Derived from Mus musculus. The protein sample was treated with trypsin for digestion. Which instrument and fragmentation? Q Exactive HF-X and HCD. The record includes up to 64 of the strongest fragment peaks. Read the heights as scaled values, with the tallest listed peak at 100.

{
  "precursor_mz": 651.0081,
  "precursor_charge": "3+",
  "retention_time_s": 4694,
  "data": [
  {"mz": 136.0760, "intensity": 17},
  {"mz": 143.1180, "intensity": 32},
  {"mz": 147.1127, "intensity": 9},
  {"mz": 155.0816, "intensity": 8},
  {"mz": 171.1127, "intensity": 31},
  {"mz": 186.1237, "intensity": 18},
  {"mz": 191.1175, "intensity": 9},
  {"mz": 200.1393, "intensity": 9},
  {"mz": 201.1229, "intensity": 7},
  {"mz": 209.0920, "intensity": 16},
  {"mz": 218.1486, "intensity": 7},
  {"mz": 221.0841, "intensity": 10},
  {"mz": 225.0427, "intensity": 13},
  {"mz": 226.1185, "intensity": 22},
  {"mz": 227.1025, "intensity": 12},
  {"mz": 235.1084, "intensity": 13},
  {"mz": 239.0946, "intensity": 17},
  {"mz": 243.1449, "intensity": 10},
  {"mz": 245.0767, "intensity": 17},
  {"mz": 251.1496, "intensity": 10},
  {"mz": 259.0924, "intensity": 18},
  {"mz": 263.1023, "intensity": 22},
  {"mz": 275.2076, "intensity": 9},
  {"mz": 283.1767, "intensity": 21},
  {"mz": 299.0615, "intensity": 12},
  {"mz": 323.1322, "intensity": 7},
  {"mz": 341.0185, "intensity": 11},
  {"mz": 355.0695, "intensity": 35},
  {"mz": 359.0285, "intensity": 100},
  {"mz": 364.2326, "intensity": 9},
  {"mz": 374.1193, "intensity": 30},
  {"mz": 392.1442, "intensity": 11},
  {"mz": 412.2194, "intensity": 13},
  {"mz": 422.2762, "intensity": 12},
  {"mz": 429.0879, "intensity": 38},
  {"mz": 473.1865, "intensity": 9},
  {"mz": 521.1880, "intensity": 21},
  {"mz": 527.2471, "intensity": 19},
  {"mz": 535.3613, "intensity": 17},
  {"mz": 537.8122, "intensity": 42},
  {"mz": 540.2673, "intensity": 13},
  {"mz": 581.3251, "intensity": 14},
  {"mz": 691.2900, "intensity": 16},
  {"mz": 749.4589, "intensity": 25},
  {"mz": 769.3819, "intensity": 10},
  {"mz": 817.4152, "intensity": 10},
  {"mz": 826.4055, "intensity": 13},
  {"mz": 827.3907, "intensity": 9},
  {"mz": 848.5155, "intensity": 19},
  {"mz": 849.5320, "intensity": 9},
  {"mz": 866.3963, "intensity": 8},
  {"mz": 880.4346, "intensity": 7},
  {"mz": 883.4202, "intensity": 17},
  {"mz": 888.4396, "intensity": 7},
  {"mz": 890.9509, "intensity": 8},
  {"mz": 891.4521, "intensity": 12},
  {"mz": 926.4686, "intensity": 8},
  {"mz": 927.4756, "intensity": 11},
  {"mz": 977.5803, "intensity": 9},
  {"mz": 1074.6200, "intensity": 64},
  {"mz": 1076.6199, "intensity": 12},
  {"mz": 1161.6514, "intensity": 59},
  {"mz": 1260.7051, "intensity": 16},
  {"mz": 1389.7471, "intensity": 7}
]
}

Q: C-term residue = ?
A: K, that is, lysine.

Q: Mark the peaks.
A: 1074.6200 (y9); 1161.6514 (y10); 537.8122 (y9(2+)); 143.1180 (a2); 171.1127 (b2); 374.1193 (DEE internal); 749.4589 (y6); 521.1880 (FDEE internal); 848.5155 (y7); 535.3613 (y4); 691.2900 (b6); 1260.7051 (y11); 581.3251 (y10(2+)); 540.2673 (PEVVD internal); 891.4521 (y15(2+)+i); 422.2762 (y3); 392.1442 (FDE internal); 817.4152 (y14(2+)); 147.1127 (y1); 473.1865 (DEEV internal); 977.5803 (y8); 275.2076 (y2); 926.4686 (y16(2+)); 890.9509 (y15(2+)); 1389.7471 (y12)

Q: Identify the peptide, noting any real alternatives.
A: VAFDEEVSPEVVDIFKK
Confidence: secure, 99%
Competing matches: n/a

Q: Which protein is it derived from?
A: Myotubularin-related protein 13 (Sbf2, E9PXF8), residues 980 to 996.

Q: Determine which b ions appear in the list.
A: b2 and b6.

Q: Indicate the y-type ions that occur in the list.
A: y1, y2, y3, y4, y6, y7, y8, y9, y10, y11, y12, y14, y15 and y16.

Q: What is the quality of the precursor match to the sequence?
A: Referenced to the computed m/z of 651.0068, the error is +2.0 ppm.